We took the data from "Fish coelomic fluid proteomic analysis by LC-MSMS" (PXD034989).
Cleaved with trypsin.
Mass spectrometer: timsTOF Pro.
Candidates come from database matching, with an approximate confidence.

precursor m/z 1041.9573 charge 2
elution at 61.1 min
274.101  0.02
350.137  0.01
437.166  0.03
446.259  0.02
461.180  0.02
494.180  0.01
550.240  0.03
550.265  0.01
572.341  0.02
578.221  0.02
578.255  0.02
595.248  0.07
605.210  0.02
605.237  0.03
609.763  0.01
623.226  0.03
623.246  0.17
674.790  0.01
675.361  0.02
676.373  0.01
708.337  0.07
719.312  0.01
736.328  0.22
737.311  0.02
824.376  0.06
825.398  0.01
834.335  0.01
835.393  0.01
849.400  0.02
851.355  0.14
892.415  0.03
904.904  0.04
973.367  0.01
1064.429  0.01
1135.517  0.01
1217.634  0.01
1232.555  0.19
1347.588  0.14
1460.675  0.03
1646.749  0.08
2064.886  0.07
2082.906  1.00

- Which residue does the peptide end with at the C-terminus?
  K, lysine.

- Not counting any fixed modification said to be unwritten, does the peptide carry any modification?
  The answer is yes: carbamidomethylation on C12.

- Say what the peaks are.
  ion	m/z
y4	446.26
y6 +TQ	675.36
y7 +C[Carbamidomethyl]	835.39
y8 +G	892.42
y10 +DQ	1135.52
y11 +P	1232.56
y12 +D	1347.59
y13 +I	1460.68
y14 +W	1646.75
b3 +SGE	274.10
b4 +Y	437.17
b5 +W	623.25
b6 +I	736.33
b7 +D	851.36
b5-18	605.24
a5	595.25
a6	708.34
p	2082.91

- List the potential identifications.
  SGEYWIDPDQGC[Carbamidomethyl]TQDAIK
Match confidence: 0.99

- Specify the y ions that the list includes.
  y4, y6, y7, y8, y10, y11, y12, y13 and y14.

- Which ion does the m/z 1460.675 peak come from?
  It is y13 at m/z 1460.675: the last 13 residues (IDPDQGCTQDAIK), charge 1+.

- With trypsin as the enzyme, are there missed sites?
  Count: 0.